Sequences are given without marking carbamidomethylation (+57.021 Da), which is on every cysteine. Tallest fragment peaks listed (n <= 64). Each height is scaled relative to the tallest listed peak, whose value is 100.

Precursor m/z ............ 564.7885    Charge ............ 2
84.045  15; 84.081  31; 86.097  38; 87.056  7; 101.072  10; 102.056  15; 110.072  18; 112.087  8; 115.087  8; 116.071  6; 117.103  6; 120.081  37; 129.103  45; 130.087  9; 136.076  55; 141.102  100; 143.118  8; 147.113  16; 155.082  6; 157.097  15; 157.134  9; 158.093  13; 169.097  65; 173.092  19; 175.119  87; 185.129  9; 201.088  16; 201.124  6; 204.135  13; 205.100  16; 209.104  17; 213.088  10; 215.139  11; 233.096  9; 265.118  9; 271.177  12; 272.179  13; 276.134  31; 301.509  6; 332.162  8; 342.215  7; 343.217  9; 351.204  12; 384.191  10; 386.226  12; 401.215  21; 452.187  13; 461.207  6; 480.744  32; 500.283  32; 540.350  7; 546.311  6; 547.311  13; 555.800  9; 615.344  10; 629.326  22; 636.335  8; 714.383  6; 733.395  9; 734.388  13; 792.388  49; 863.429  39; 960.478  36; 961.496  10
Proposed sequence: PAPAYEVPER, probability 99%
Mods: none
Formula: C51H77N13O16
Precursor mass error: +1.2 ppm
Explained intensity: 50%
Backbone bonds with an ion: 7 of 9
Observed mass: 1127.562 Da
What each peak is:
mz,ion
84.05,imm. E-H2O
102.06,imm. E
112.09,imm. R-NH3
136.08,imm. Y
141.10,a2
158.09,y1-NH3
169.10,b2
175.12,y1
332.16,int(PAY)
384.19,y3-NH3
401.22,y3
461.21,int(PAYE)
480.74,y8++
500.28,y4
629.33,y5
792.39,y6
863.43,y7
960.48,y8

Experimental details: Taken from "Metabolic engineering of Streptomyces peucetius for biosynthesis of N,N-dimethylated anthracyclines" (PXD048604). Sample source (organism): Streptomyces peucetius subsp. caesius. Digestion: trypsin. Instrument: Q Exactive HF; fragmentation: HCD.